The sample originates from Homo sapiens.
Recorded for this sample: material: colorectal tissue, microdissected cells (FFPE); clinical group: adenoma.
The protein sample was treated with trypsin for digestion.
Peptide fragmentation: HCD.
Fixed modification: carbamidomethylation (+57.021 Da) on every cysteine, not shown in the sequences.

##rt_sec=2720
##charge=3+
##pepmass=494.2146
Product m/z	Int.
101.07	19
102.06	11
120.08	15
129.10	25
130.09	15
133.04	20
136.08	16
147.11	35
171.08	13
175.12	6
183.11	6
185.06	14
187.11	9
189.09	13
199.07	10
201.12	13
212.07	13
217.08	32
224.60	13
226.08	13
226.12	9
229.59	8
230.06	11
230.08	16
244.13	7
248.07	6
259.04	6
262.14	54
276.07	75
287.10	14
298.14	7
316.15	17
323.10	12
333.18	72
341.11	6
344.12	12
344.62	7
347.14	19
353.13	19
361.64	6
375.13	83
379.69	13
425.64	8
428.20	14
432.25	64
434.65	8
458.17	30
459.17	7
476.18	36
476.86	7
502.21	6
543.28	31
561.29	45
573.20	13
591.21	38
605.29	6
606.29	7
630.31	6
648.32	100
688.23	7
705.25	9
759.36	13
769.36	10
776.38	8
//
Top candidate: CDVTDNQSEVADK (confidence 99%)
Modifications: only the fixed ones
Molecular formula: C57H93N17O27S
Calculated mass: 1479.6148 Da
Error: +4.9 ppm
Backbone bonds with an ion: 11 of 12
Organism: Homo sapiens
Measured neutral mass: 1479.622 Da
Stretches of unproven order: C1-D2
Identified fragments: 147.11 y1, 262.14 y2, 333.18 y3, 432.25 y4, 561.29 y5, 648.32 y6, 776.38 y7, 276.07 b2, 375.13 b3, 476.18 b4, 591.21 b5, 705.25 b6, 129.10 y1-H2O, 130.09 y1-NH3, 244.13 y2-H2O, 316.15 y3-NH3, 543.28 y5-H2O, 630.31 y6-H2O, 759.36 y7-NH3, 379.69 y7-H2O^2+, 458.17 b4-H2O, 573.20 b5-H2O, 688.23 b6-NH3, 133.04 a1, 248.07 a2, 347.14 a3, 183.11 int VT-H2O, 189.09 int TD-CO, 199.07 int TD-H2O, 201.12 int VT, 217.08 int TD, 230.08 int DN, 101.07 Imm-Q, 102.06 Imm-E